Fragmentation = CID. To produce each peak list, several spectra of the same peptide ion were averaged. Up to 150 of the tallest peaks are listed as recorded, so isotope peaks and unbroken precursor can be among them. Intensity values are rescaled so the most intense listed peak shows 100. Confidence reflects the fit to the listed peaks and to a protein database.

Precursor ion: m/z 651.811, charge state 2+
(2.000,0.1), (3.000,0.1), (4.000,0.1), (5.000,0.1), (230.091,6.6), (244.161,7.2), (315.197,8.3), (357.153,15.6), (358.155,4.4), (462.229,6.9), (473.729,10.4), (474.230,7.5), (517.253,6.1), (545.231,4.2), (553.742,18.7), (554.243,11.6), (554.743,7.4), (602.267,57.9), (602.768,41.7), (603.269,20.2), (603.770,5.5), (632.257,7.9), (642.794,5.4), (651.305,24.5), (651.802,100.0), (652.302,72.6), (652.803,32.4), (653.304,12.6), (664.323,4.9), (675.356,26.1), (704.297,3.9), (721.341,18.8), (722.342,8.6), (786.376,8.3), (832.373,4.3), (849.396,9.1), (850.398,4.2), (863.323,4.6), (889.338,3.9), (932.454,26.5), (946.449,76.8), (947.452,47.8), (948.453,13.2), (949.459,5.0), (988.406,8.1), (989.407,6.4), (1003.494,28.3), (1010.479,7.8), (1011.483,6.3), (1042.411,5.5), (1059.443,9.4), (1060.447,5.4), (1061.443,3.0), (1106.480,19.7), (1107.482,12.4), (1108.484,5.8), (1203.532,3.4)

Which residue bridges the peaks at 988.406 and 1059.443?
A difference of 71.037 is observed; it matches alanine (A), residue mass 71.037.

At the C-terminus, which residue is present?
K, that is, lysine.

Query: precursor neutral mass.
From (m/z − 1.00728) × 2 we get 1301.607 Da.

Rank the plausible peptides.
1) VPC[+57.0215]PQGFSDAPK (0.99)

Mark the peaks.
244.161 is y2, 315.197 is y3, 357.153 is b3, 358.155 is b3 M+1, 473.729 is y9^2+, 474.230 is y9^2+ M+1, 517.253 is y5, 545.231 is y10-NH3^2+, 553.742 is y10^2+, 554.243 is y10^2+ M+1, 554.743 is y10^2+ M+2, 602.267 is y11^2+, 602.768 is y11^2+ M+1, 603.269 is y11^2+ M+2, 603.770 is y11^2+ M+3, 632.257 is PQGFSD internal, 642.794 is prec-H2O^2+, 651.802 is prec^2+, 652.302 is prec^2+ M+1, 652.803 is prec^2+ M+2, 653.304 is prec^2+ M+3, 664.323 is y6, 721.341 is y7, 722.342 is y7 M+1, 832.373 is y8-NH3, 849.396 is y8, 850.398 is y8 M+1, 946.449 is y9, 947.452 is y9 M+1, 948.453 is y9 M+2, 949.459 is y9 M+3, 988.406 is b9, 989.407 is b9 M+1, 1042.411 is b10-NH3, 1059.443 is b10, 1060.447 is b10 M+1, 1061.443 is b10 M+2, 1106.480 is y10, 1107.482 is y10 M+1, 1108.484 is y10 M+2, 1203.532 is y11

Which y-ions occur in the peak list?
y2, y3, y5, y6, y7, y8, y9, y10 and y11.